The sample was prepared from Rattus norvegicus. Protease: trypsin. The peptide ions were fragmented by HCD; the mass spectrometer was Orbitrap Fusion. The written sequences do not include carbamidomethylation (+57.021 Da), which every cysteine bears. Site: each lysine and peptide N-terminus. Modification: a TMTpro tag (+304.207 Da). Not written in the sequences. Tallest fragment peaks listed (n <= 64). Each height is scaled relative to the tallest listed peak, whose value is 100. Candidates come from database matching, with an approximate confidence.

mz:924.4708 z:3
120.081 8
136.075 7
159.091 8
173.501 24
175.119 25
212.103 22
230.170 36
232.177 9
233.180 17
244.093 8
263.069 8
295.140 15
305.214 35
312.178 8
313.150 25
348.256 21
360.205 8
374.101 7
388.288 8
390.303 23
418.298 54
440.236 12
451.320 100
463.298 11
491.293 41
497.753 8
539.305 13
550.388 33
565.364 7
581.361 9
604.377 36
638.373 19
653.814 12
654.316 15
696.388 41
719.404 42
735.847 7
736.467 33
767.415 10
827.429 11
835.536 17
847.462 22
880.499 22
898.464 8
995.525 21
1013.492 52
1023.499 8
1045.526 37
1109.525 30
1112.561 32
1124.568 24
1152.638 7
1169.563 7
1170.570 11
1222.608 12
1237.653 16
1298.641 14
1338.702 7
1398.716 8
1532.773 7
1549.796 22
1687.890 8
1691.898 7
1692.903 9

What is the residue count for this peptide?
A total of 20 residues.

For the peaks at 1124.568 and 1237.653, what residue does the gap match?
That is a gap of 113.085, so it matches leucine or isoleucine (L/I) (residue mass 113.084).

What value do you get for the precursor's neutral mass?
Mass (neutral) 2770.391 Da, computed as (m/z − 1.00728) × 3.

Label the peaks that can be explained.
175.119	y1
312.178	y2
440.236	y3
539.305	y4
638.373	y5
767.415	y6
880.499	y7
995.525	y8
1124.568	y9
1237.653	y10
1338.702	y11
1549.796	y13
491.293	b1
604.377	b2
719.404	b3
847.462	b4
1109.525	b6
1222.608	b7
1532.773	y13-NH3
1045.526	b6-CH4SO
463.298	a1
295.140	int(PNT-H2O)
313.150	int(PNT)
159.091	immonium W
305.214	cleaved tag

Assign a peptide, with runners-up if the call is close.
WLDQM[Oxidation]DIPNTLEDLEVVQHR
Probability correct: 99%

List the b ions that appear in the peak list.
b1, b2, b3, b4, b6 and b7.

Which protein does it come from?
Spectrin beta chain (LOC314251, A6HCB4), residues 870 to 889; number of other genes with the same peptide: 1.